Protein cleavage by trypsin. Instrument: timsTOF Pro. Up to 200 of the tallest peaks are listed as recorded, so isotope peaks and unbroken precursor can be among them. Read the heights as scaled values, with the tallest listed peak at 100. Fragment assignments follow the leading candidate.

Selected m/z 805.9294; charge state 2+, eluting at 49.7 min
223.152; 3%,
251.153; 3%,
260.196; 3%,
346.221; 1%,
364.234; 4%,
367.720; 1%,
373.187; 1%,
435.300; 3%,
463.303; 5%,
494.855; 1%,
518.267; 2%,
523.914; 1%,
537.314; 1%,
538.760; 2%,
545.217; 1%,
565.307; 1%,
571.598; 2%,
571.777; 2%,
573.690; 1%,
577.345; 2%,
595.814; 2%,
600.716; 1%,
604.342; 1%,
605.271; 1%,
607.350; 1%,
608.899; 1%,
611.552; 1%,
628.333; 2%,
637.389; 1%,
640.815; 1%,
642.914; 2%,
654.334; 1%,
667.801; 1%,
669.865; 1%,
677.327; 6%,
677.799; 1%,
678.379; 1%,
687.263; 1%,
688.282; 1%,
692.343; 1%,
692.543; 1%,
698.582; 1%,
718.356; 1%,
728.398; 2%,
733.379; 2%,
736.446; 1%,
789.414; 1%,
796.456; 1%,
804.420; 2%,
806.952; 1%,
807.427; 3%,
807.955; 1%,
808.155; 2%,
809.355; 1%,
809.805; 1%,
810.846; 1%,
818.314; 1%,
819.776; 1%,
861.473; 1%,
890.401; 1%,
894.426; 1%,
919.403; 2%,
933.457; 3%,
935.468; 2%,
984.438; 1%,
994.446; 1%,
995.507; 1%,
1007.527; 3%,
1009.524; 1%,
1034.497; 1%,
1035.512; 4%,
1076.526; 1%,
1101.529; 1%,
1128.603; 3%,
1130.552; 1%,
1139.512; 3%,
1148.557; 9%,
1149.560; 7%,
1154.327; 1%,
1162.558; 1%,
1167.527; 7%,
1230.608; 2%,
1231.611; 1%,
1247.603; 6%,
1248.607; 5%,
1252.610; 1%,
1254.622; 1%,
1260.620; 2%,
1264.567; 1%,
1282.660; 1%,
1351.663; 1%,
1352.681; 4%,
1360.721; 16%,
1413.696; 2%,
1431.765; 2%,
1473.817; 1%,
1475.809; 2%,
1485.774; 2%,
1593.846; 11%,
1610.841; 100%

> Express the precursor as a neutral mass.
It comes to 1609.844 Da, via (m/z − 1.00728) × 2.

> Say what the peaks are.
260.196 → y2 +LK
604.342 → y5 +C[+57.0215]LA
733.379 → y6 +E
933.457 → y8 +EA
1034.497 → y9 +T
1148.557 → y10 +N
1247.603 → y11 +V
1360.721 → y12 +L
1473.817 → y13 +I
251.153 → b2 +HI
364.234 → b3 +L
463.303 → b4 +V
577.345 → b5 +N
678.379 → b6 +T
1007.527 → b9 +EAE
1167.527 → b10 +C[+57.0215]
640.815 → b11(2+) +L
1351.663 → b12 +A
1130.552 → y10-18
1230.608 → y11-17
728.398 → y13-18(2+)
346.221 → b3-18
789.414 → b7-18
223.152 → a2
1149.560 → y10+i
1231.611 → y11-17+i
1248.607 → y11+i

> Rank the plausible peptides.
HILVNTEAEC[+57.0215]LALK
Match probability: 0.99

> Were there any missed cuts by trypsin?
The peptide contains none.